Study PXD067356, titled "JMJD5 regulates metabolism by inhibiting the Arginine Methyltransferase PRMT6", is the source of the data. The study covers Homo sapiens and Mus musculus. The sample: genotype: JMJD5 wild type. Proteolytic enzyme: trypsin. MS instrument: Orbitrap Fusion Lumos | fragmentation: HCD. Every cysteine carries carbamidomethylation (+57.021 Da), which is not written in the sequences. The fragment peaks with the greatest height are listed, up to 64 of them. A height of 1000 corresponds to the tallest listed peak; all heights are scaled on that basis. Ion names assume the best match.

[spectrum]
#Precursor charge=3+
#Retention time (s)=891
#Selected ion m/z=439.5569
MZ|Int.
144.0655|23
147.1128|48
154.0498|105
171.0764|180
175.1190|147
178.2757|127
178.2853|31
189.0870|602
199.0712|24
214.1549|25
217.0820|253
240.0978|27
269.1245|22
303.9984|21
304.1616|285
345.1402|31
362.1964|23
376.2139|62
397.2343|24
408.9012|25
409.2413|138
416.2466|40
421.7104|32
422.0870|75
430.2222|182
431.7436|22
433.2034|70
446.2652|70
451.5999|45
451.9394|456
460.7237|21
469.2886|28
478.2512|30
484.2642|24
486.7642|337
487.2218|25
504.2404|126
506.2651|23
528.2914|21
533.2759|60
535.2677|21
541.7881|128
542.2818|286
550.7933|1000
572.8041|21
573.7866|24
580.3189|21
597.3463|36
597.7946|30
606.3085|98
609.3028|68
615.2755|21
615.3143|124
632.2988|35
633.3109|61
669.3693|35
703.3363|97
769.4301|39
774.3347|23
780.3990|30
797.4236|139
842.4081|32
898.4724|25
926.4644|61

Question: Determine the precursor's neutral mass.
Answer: Result 1315.649 Da; calc: (m/z − 1.00728) × 3.

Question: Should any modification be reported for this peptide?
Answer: No reportable modification.

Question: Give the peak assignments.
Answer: 175.1190 is y1; 189.0870 is a2; 199.0712 is b2-H2O; 217.0820 is b2; 304.1616 is y2; 345.1402 is b3; 421.7104 is y7-NH3++; 430.2222 is y7++; 433.2034 is y3; 469.2886 is int(QIRA); 478.2512 is y8-NH3++; 486.7642 is y8++; 504.2404 is y4; 541.7881 is y9-H2O++; 542.2818 is y9-NH3++; 550.7933 is y9++; 606.3085 is y10-H2O++; 615.2755 is y5-NH3; 615.3143 is y10++; 632.2988 is y5; 703.3363 is y6; 842.4081 is y7-NH3

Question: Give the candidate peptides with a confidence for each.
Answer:
- SEQIRAQAEER 99%

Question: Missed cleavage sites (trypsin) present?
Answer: The missed-cleavage count is 1, with no cut after R5.

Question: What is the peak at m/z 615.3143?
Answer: Peak at m/z 615.3143, assigned y10++: the last 10 residues (EQIRAQAEER), charge 2+.

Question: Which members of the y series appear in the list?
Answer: y1, y2, y3, y4, y5, y6, y7, y8, y9 and y10.

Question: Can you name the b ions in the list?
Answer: b2 and b3.